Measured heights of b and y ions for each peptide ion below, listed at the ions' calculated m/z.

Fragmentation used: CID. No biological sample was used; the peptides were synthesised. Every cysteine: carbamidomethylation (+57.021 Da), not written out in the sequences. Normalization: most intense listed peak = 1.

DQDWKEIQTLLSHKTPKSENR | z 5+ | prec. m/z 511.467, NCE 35
BEGIN PEAKS
175.1190|0.02 (y1+)
244.0928|0.24 (b2+)
244.1329|0.24 (y6+++)
253.1219|0.02 (y4++)
277.8155|0.01 (y7+++)
289.1619|0.06 (y2+)
317.1694|0.01 (y5++)
320.5138|0.01 (y8+++)
337.1506|0.01 (b5++)
359.1198|0.11 (b3+)
365.6957|0.02 (y6++)
366.2001|0.04 (y9+++)
395.2108|0.04 (y10+++)
401.6719|0.06 (b6++)
416.2196|0.05 (y7++)
432.9055|0.15 (y11+++)
458.2140|0.10 (b7++)
470.6002|0.13 (y12+++)
480.2671|0.06 (y8++)
504.2827|1.00 (y13+++)
532.2668|0.02 (b13+++)
545.1990|0.34 (b4+)
546.9689|0.02 (y14+++)
548.7965|0.07 (y9++)
572.7671|0.04 (b9++)
584.6636|0.09 (y15+++)
592.3126|0.13 (y10++)
608.6477|0.03 (b15+++)
627.6778|0.22 (y16+++)
629.3091|0.09 (b10++)
633.3315|0.02 (y5+)
640.9987|0.01 (b16+++)
648.8546|0.17 (y11++)
670.3761|0.08 (y17+++)
673.2940|0.03 (b5+)
683.6970|0.03 (b17+++)
705.3966|0.06 (y12++)
729.3672|0.01 (b12++)
730.3842|0.02 (y6+)
732.4026|0.01 (y18+++)
755.7219|0.02 (b19+++)
755.9205|0.02 (y13++)
797.8966|0.01 (b13++)
802.3366|0.13 (b6+)
813.4311|0.01 (y20+++)
819.9497|0.01 (y14++)
831.4319|0.01 (y7+)
876.4918|0.01 (y15++)
912.4680|0.01 (b15++)
915.4207|0.03 (b7+)
959.5269|0.01 (y8+)
1025.0419|0.01 (b17++)
1043.4792|0.01 (b8+)
1096.5858|0.01 (y9+)
1144.5270|0.01 (b9+)
END PEAKS

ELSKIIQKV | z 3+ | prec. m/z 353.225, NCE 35
BEGIN PEAKS
118.0863|0.01 (y1+)
187.6235|0.01 (y3++)
243.1339|0.01 (b2+)
244.1656|0.08 (y4++)
246.1812|0.02 (y2+)
300.7076|0.09 (y5++)
330.1660|0.01 (b3+)
342.7182|0.01 (b6++)
364.7551|0.10 (y6++)
374.2398|1.00 (y3+)
406.7475|0.01 (b7++)
408.2711|0.18 (y7++)
458.2609|0.01 (b4+)
464.8131|0.01 (y8++)
470.7949|0.02 (b8++)
487.3239|0.18 (y4+)
571.3450|0.01 (b5+)
600.4079|0.01 (y5+)
684.4291|0.01 (b6+)
812.4876|0.01 (b7+)
END PEAKS

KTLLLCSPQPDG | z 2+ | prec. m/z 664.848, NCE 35
BEGIN PEAKS
191.0663|0.01 (y2+)
230.1499|0.01 (b2+)
288.1190|0.43 (y3+)
343.2340|0.02 (b3+)
416.1776|0.01 (y4+)
456.3181|0.13 (b4+)
457.2624|0.03 (b8++)
513.2303|0.14 (y5+)
521.2917|0.02 (b9++)
569.4021|0.37 (b5+)
600.2624|0.25 (y6+)
627.3315|0.12 (b11++)
729.4327|0.27 (b6+)
760.2930|0.30 (y7+)
816.4648|0.12 (b7+)
873.3771|0.21 (y8+)
913.5176|0.03 (b8+)
986.4612|0.05 (y9+)
1041.5762|1.00 (b9+)
1099.5452|0.02 (y10+)
1200.5929|0.01 (y11+)
END PEAKS

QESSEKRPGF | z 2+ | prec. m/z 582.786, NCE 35
BEGIN PEAKS
166.0863|0.01 (y1+)
223.1077|0.03 (y2+)
258.1085|0.16 (b2+)
302.6819|0.01 (y5++)
320.1605|0.57 (y3+)
345.1405|0.04 (b3+)
345.1587|0.04 (b6++)
367.2032|0.01 (y6++)
410.7192|0.10 (y7++)
432.1725|0.04 (b4+)
454.2352|1.00 (y8++)
471.7356|0.02 (b8++)
476.2616|0.53 (y4+)
518.7565|0.23 (y9++)
561.2151|0.18 (b5+)
604.3566|0.95 (y5+)
689.3101|0.04 (b6+)
733.3992|0.13 (y6+)
820.4312|0.20 (y7+)
845.4112|0.34 (b7+)
907.4632|0.83 (y8+)
942.4639|0.01 (b8+)
1036.5059|0.01 (y9+)
END PEAKS

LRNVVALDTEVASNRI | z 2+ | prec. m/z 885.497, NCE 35
BEGIN PEAKS
270.1924|0.01 (b2+)
288.2030|0.01 (y2+)
384.2354|0.02 (b3+)
402.2459|0.01 (y3+)
441.2638|0.01 (b8++)
445.2405|0.01 (y8++)
483.3038|0.01 (b4+)
489.2780|0.01 (y4+)
491.7876|0.01 (b9++)
556.3090|0.01 (b10++)
559.2960|0.01 (y10++)
560.3151|0.03 (y5+)
582.3722|0.04 (b5+)
641.3617|0.01 (b12++)
644.3488|0.01 (y12++)
653.4093|0.04 (b6+)
659.3835|0.11 (y6+)
766.4934|0.08 (b7+)
788.4261|0.03 (y7+)
819.9497|0.28 (b15++)
828.9550|1.00 (y15++)
881.5203|0.01 (b8+)
889.4738|0.05 (y8+)
982.5680|0.02 (b9+)
1004.5007|0.07 (y9+)
1111.6106|0.11 (b10+)
1117.5848|0.05 (y10+)
1188.6219|0.10 (y11+)
1210.6790|0.05 (b11+)
1281.7162|0.04 (b12+)
1287.6903|0.05 (y12+)
1368.7482|0.02 (b13+)
1386.7587|0.04 (y13+)
1482.7911|0.02 (b14+)
1500.8016|0.07 (y14+)
1638.8922|0.01 (b15+)
END PEAKS

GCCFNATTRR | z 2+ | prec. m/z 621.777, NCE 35
BEGIN PEAKS
175.1190|0.03 (y1+)
218.0594|0.08 (b2+)
331.2201|0.02 (y2+)
359.7014|0.05 (y6++)
378.0900|0.15 (b3+)
432.2677|0.05 (y3+)
433.2356|0.15 (y7++)
513.2509|0.37 (y8++)
525.1584|0.07 (b4+)
533.3154|0.10 (y4+)
534.7211|0.07 (b9++)
593.2662|0.22 (y9++)
604.3525|1.00 (y5+)
639.2014|0.04 (b5+)
710.2385|0.08 (b6+)
718.3954|0.07 (y6+)
811.2862|0.02 (b7+)
865.4639|0.05 (y7+)
912.3339|0.02 (b8+)
1025.4945|0.04 (y8+)
1068.4349|0.48 (b9+)
END PEAKS